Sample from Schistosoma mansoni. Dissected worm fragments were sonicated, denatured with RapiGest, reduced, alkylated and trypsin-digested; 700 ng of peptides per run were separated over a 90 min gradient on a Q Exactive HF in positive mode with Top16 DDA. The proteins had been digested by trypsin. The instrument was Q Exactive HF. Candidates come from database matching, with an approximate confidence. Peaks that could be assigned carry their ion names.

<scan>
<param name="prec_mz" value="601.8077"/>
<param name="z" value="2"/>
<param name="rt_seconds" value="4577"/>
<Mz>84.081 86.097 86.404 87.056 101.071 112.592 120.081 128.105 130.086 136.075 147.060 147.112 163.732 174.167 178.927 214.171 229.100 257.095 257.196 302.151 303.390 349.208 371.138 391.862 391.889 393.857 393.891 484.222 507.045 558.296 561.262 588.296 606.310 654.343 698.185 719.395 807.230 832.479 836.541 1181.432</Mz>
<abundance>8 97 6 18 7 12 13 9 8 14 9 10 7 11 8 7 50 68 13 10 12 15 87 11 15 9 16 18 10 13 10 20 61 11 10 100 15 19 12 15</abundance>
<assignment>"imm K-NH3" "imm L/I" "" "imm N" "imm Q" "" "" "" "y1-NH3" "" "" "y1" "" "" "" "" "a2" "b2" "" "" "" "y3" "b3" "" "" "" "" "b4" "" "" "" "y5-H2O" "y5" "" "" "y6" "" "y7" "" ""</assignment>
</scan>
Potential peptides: {"C[Pyro-carbamidomethyl]LNLLEQTTK": 0.75}
Measured neutral mass: 1201.601 Da